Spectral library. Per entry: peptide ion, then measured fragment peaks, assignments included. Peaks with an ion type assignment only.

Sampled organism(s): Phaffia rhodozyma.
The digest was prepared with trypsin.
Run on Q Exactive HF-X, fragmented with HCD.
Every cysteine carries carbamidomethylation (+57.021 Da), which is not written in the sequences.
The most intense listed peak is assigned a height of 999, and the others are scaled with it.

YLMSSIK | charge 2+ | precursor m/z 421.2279
• 129.102 / 147 = y1-H2O
• 130.086 / 95 = y1-NH3
• 136.076 / 999 = immonium Y
• 147.113 / 148 = y1
• 249.160 / 544 = a2
• 260.197 / 86 = y2
• 277.154 / 85 = b2
• 288.101 / 91 = int(MSS-H2O)
• 306.112 / 44 = int(MSS)
• 347.228 / 70 = y3
• 434.260 / 136 = y4
• 547.289 / 45 = y5-H2O
• 565.301 / 513 = y5
• 678.386 / 213 = y6
Reliability: 0.99

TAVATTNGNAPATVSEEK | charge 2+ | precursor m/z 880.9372
• 129.102 / 47 = y1-H2O
• 143.118 / 51 = int(AV-CO)
• 145.097 / 151 = a2
• 147.113 / 96 = y1
• 171.113 / 91 = int(AV)
• 173.092 / 742 = b2
• 216.098 / 50 = int(TN)
• 244.165 / 50 = a3
• 252.134 / 48 = int(PAT-H2O)
• 254.150 / 131 = b3-H2O
• 258.145 / 92 = y2-H2O
• 270.145 / 44 = int(PAT)
• 272.160 / 649 = b3
• 276.155 / 136 = y2
• 325.187 / 76 = b4-H2O
• 343.197 / 205 = b4
• 373.208 / 45 = int(VATT)
• 405.197 / 48 = y3
• 426.234 / 145 = b5-H2O
• 444.245 / 72 = b5
• 456.246 / 49 = int(PATVS)
• 492.229 / 557 = y4
• 527.282 / 84 = b6-H2O
• 591.297 / 185 = y5
• 692.347 / 210 = y6
• 736.852 / 49 = y15-NH3^2+
• 842.422 / 78 = y8-H2O
• 860.435 / 999 = y8
• 931.473 / 311 = y9
• 1045.514 / 132 = y10
• 1102.536 / 392 = y11
• 1199.546 / 47 = y12-NH3
• 1216.581 / 319 = y12
• 1300.603 / 96 = y13-NH3
• 1317.623 / 254 = y13
• 1401.648 / 58 = y14-NH3
• 1418.676 / 204 = y14
• 1489.716 / 101 = y15
Reliability: 0.99